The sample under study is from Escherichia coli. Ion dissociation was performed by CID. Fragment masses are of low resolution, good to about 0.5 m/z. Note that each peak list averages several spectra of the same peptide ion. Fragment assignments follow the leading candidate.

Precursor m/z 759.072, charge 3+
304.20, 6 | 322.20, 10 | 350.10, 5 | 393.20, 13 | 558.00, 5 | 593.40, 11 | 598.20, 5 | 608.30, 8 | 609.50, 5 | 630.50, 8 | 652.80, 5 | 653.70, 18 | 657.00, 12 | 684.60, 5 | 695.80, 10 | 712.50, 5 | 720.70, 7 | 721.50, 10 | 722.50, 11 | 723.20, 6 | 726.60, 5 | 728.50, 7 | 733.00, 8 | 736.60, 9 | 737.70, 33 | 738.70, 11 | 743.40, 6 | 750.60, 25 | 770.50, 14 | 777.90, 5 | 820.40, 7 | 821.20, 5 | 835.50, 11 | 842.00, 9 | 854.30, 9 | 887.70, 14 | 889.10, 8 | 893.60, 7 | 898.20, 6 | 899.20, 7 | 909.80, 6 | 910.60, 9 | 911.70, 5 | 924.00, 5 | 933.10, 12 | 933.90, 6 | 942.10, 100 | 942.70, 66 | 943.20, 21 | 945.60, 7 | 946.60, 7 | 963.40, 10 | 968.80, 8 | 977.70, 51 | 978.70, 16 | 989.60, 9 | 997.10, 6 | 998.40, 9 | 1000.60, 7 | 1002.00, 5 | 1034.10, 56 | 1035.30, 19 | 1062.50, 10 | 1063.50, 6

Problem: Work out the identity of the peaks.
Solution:
304.20,b3-H2O
322.20,b3
393.20,b4
558.00,b11^2+
593.40,y5
657.00,b13^2+
722.50,y6
736.60,b7
770.50,y14^2+
835.50,y7
842.00,b16^2+
893.60,y16^2+
933.10,y17-H2O^2+
942.10,y17^2+
963.40,y8
977.70,y18^2+
1000.60,b19^2+
1034.10,y19^2+
1062.50,y9
1063.50,y9 isotope

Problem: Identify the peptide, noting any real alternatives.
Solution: AHLAPFVPGHSVVQIEGM[Oxidation]LTR
Certainty: 99%